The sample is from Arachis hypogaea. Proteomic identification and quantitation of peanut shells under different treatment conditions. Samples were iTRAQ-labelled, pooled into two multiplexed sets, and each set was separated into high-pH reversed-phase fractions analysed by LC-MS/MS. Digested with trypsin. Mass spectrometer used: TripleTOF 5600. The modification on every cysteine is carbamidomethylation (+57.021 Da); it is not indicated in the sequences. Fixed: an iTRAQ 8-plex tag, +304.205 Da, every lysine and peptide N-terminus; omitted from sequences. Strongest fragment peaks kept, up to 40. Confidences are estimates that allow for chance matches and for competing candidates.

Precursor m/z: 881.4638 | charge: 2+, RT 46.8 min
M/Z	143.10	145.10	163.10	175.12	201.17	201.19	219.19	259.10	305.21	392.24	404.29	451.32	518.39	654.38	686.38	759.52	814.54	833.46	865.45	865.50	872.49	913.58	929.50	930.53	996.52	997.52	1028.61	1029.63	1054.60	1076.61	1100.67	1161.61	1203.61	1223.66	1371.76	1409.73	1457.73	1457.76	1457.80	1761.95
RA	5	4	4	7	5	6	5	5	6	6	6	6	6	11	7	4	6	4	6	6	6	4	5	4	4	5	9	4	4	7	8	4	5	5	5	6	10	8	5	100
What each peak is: 175.12: y1; 392.24: b1; 686.38: b3; 833.46: b4; 872.49: y8; 929.50: y9; 1203.61: b8; 1223.66: y11; 1761.95: precursor
Suggested sequence: SFFFGPSELSAIR (fairly high, 90%)
Molecular formula: C76[13C]7H124N19[15N]O22; Calculated monoisotopic mass: 1760.9404 Da; Protein's organism: Arachis hypogaea; Residues whose order the peaks leave open: P6-E8, L9-I12